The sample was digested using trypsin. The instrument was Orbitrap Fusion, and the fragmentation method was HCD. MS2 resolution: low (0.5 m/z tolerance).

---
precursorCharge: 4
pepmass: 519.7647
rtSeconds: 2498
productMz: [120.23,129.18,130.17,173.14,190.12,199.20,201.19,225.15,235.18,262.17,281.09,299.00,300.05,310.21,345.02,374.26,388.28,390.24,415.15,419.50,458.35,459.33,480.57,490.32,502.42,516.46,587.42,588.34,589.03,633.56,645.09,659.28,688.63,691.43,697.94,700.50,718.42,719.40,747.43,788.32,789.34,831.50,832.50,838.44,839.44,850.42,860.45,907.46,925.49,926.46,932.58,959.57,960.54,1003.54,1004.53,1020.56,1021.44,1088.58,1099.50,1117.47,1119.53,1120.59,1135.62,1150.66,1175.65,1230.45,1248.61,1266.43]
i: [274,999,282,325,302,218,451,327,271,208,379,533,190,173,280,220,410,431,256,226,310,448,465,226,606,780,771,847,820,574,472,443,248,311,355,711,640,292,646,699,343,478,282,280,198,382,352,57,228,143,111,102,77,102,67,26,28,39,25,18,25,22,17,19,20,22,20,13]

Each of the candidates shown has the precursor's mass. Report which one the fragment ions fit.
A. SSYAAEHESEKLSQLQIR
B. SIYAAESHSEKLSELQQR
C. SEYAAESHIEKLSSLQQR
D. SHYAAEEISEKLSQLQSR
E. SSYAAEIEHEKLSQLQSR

(D)

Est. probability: 0.99
Identified fragments: 588.34 is y10^2; 516.46 is y13^3; 788.32 is b7; 718.42 is y6; 831.50 is y7; 645.09 is y11^2; 459.33 is b4; 659.28 is b6; 390.24 is y3; 388.28 is b3; 789.34 is b7 13C; 225.15 is b2; 719.40 is y6 13C; 832.50 is y7 13C; 262.17 is y2; 959.57 is y8; 960.54 is y8 13C; 1088.58 is y9; 1099.50 is b10-18; 1175.65 is y10; 1117.47 is b10